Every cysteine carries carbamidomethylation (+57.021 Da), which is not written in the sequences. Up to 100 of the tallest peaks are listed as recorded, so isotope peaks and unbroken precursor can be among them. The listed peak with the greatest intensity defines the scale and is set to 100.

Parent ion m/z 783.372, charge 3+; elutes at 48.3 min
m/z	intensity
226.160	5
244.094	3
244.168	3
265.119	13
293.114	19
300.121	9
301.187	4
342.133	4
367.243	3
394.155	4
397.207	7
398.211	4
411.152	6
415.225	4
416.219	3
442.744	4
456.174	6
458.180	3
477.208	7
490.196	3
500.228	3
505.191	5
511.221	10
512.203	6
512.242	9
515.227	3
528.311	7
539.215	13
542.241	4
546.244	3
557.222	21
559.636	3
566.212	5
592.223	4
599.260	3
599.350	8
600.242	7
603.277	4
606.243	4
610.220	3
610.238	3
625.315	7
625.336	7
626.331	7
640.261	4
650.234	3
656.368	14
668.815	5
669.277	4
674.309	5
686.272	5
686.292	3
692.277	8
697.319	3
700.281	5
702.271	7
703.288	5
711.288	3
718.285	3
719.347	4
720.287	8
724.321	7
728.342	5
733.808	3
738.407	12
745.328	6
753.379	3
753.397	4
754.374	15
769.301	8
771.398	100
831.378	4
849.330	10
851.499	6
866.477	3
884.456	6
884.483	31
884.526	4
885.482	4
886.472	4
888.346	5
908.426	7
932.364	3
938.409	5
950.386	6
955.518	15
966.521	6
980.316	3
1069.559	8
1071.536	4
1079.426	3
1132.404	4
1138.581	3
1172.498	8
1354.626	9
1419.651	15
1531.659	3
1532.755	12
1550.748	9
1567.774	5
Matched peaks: 244.17 = y2 +PK; 301.19 = y3 +G; 415.23 = y4 +N; 528.31 = y5 +I; 599.35 = y6 +A; 656.37 = y7 +G; 771.40 = y8 +N(+0.98); 884.48 = y9 +L; 442.74 = y9 2+; 955.52 = y10 +A; 1069.56 = y11 +N; 293.11 = b2 +YE; 456.17 = b3 +Y; 557.22 = b4 +T; 720.29 = b5 +Y; 849.33 = b6 +E; 950.39 = b7 +T; 1079.43 = b8 +E; 754.37 = y8-NH3; 626.33 = y13-H2O 2+; 539.22 = b4-H2O; 702.27 = b5-H2O; 932.36 = b7-H2O; 265.12 = a2; 244.09 = int(N(+0.98)GA); 885.48 = y9 isotope
Sequence: YEYTYETESLNALN(+0.98)GAINGPK - 99%
Formula: C104H154N24O38
Theoretical neutral mass: 2347.0856 Da
Explained intensity: 47%
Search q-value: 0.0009
Precursor neutral mass: 2347.094 Da
Stretches of unproven order: Y1-E2, S9-L10, P20-K21

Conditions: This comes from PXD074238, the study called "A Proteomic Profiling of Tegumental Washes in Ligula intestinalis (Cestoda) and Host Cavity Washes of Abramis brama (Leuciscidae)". The study characterises the host–parasite interface between Ligula intestinalis plerocercoids and their fish host, the common bream. Proteomes of tegumental washes from the parasite surface and of body cavity washes from infected and uninfected bream were compared, with each sample run in duplicate. Experimental condition: extract: PBS wash with protease inhibitors. Cleaved with trypsin. Instrument = timsTOF Pro.